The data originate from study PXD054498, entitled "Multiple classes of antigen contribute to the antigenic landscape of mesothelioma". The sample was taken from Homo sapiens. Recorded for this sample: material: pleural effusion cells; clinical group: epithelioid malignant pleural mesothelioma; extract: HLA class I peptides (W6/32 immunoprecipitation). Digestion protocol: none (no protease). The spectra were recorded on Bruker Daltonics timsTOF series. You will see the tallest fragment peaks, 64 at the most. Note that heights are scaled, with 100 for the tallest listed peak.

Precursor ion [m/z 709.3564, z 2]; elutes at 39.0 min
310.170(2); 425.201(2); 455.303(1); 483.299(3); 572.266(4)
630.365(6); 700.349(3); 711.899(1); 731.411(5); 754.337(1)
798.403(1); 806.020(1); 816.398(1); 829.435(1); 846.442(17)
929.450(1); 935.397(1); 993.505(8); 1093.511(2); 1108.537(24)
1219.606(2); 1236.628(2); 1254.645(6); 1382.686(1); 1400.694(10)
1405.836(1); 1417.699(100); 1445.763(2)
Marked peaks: y2 +KY 310.17 | y3 +D 425.20 | y4 +F 572.27 | y7 +FTD 935.40 | b4 483.30 | b5 +F 630.37 | b6 +T 731.41 | b7 +D 846.44 | b8 +F 993.51 | b9 +D 1108.54 | b10 +K 1236.63 | b10-17 1219.61 | a4 455.30 | precursor-18^2 700.35 | precursor 1417.70
Proposed peptides:
* RVNLFTDFDKY [0.99]
Modified residues: none | Elemental formula: C66H96N16O19 | Monoisotopic mass: 1416.7038 Da | Mass error: -3.9 ppm | Backbone bonds with an ion: 7 of 10 | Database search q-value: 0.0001 | Species: Homo sapiens | Stretches of unproven order: R1-L4